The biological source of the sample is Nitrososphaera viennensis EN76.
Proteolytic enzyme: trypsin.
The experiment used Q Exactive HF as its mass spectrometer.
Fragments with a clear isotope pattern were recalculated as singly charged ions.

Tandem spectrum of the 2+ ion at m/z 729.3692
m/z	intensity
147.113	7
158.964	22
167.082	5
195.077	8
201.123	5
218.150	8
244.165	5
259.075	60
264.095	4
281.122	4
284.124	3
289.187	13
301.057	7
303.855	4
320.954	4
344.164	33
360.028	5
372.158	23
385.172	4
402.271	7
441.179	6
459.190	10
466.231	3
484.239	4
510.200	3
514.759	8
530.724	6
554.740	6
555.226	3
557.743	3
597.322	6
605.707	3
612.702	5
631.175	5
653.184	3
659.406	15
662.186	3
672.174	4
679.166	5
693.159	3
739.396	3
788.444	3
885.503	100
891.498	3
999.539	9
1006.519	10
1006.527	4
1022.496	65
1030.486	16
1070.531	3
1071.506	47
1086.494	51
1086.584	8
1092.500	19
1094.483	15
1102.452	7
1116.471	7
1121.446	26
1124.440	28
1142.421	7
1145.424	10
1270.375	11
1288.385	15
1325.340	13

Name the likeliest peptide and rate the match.
#1 (-17.03)-QM(+15.99)ISNPEGTVIAAK | 0.99

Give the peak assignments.
y1	147.11
y2	218.15
y3	289.19
y4	402.27
y7	659.41
y8	788.44
y9	885.50
y10	999.54
y11	1086.58
b2	259.08
b3	372.16
b4	459.19
y2-NH3	201.12
b2-CH4SO	195.08
b4-H2O	441.18
b5-H2O	555.23
a3	344.16
int. PEG	284.12
int. PEGT	385.17
int. PEGTV	484.24
int. PEGTVI	597.32